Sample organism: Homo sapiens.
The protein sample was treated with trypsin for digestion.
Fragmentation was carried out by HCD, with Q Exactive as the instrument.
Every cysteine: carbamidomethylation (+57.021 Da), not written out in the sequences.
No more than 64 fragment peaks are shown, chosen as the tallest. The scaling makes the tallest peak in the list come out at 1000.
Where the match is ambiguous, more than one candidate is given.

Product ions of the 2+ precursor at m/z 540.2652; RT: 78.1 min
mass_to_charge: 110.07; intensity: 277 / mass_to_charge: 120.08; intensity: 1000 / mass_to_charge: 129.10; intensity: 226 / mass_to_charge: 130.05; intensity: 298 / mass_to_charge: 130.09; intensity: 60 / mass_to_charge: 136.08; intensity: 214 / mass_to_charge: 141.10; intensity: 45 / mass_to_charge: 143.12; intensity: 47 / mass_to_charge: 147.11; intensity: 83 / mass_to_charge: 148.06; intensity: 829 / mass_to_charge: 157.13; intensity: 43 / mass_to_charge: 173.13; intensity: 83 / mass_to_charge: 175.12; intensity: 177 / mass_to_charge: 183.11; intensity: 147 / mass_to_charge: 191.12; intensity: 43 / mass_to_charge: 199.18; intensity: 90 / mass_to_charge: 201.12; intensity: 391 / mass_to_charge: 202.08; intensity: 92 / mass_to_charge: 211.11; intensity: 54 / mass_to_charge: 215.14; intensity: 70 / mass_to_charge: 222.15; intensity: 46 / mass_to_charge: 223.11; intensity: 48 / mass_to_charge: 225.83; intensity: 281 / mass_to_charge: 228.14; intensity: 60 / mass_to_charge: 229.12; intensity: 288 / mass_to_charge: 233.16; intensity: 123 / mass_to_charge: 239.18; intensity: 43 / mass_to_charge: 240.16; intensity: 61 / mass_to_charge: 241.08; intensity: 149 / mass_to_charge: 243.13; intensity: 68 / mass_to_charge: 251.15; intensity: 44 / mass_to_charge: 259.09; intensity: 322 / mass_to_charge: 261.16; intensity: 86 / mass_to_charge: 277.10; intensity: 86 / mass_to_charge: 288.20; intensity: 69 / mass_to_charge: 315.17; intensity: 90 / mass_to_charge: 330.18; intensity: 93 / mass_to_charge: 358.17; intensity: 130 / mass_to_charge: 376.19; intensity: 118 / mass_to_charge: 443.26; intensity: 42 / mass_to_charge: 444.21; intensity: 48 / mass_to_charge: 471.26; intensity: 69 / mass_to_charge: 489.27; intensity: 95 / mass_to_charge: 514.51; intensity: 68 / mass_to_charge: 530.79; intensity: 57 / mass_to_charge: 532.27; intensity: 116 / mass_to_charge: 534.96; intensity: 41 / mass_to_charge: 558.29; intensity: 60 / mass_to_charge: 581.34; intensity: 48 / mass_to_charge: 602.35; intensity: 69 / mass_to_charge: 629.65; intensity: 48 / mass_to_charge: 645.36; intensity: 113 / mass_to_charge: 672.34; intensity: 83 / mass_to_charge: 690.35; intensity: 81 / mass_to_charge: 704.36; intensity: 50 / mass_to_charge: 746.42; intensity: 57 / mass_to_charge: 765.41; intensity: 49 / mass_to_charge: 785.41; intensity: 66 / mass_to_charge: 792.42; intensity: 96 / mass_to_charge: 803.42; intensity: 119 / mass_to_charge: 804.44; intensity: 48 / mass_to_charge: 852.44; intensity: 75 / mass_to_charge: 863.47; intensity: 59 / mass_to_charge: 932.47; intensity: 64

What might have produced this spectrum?
EVFLSNLEE
ID confidence: almost certain, 99%
Next best: none close

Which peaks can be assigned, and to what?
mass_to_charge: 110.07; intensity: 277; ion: n/a / mass_to_charge: 120.08; intensity: 1000; ion: immonium F / mass_to_charge: 129.10; intensity: 226; ion: n/a / mass_to_charge: 130.05; intensity: 298; ion: y(1)-H2O / mass_to_charge: 130.09; intensity: 60; ion: n/a / mass_to_charge: 136.08; intensity: 214; ion: n/a / mass_to_charge: 141.10; intensity: 45; ion: n/a / mass_to_charge: 143.12; intensity: 47; ion: n/a / mass_to_charge: 147.11; intensity: 83; ion: n/a / mass_to_charge: 148.06; intensity: 829; ion: y(1) / mass_to_charge: 157.13; intensity: 43; ion: n/a / mass_to_charge: 173.13; intensity: 83; ion: n/a / mass_to_charge: 175.12; intensity: 177; ion: n/a / mass_to_charge: 183.11; intensity: 147; ion: n/a / mass_to_charge: 191.12; intensity: 43; ion: n/a / mass_to_charge: 199.18; intensity: 90; ion: n/a / mass_to_charge: 201.12; intensity: 391; ion: a(2) / mass_to_charge: 202.08; intensity: 92; ion: int. SN / mass_to_charge: 211.11; intensity: 54; ion: b(2)-H2O / mass_to_charge: 215.14; intensity: 70; ion: int. LE-CO / mass_to_charge: 222.15; intensity: 46; ion: n/a / mass_to_charge: 223.11; intensity: 48; ion: n/a / mass_to_charge: 225.83; intensity: 281; ion: n/a / mass_to_charge: 228.14; intensity: 60; ion: int. NL / mass_to_charge: 229.12; intensity: 288; ion: b(2) / mass_to_charge: 233.16; intensity: 123; ion: int. FL-CO / mass_to_charge: 239.18; intensity: 43; ion: n/a / mass_to_charge: 240.16; intensity: 61; ion: n/a / mass_to_charge: 241.08; intensity: 149; ion: n/a / mass_to_charge: 243.13; intensity: 68; ion: int. LE / mass_to_charge: 251.15; intensity: 44; ion: n/a / mass_to_charge: 259.09; intensity: 322; ion: y(2)-H2O / mass_to_charge: 261.16; intensity: 86; ion: int. FL / mass_to_charge: 277.10; intensity: 86; ion: y(2) / mass_to_charge: 288.20; intensity: 69; ion: n/a / mass_to_charge: 315.17; intensity: 90; ion: int. LSN / mass_to_charge: 330.18; intensity: 93; ion: n/a / mass_to_charge: 358.17; intensity: 130; ion: b(3)-H2O / mass_to_charge: 376.19; intensity: 118; ion: b(3) / mass_to_charge: 443.26; intensity: 42; ion: n/a / mass_to_charge: 444.21; intensity: 48; ion: int. SNLE / mass_to_charge: 471.26; intensity: 69; ion: b(4)-H2O / mass_to_charge: 489.27; intensity: 95; ion: b(4) / mass_to_charge: 514.51; intensity: 68; ion: n/a / mass_to_charge: 530.79; intensity: 57; ion: n/a / mass_to_charge: 532.27; intensity: 116; ion: n/a / mass_to_charge: 534.96; intensity: 41; ion: n/a / mass_to_charge: 558.29; intensity: 60; ion: b(5)-H2O / mass_to_charge: 581.34; intensity: 48; ion: n/a / mass_to_charge: 602.35; intensity: 69; ion: n/a / mass_to_charge: 629.65; intensity: 48; ion: n/a / mass_to_charge: 645.36; intensity: 113; ion: n/a / mass_to_charge: 672.34; intensity: 83; ion: b(6)-H2O / mass_to_charge: 690.35; intensity: 81; ion: b(6) / mass_to_charge: 704.36; intensity: 50; ion: y(6) / mass_to_charge: 746.42; intensity: 57; ion: n/a / mass_to_charge: 765.41; intensity: 49; ion: n/a / mass_to_charge: 785.41; intensity: 66; ion: b(7)-H2O / mass_to_charge: 792.42; intensity: 96; ion: n/a / mass_to_charge: 803.42; intensity: 119; ion: b(7) / mass_to_charge: 804.44; intensity: 48; ion: n/a / mass_to_charge: 852.44; intensity: 75; ion: n/a / mass_to_charge: 863.47; intensity: 59; ion: n/a / mass_to_charge: 932.47; intensity: 64; ion: b(8)

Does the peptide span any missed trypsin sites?
Count: 0.

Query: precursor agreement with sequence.
By calculation the m/z is 540.2664, which means an error of -2.2 ppm.

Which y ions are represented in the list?
y1, y2 and y6.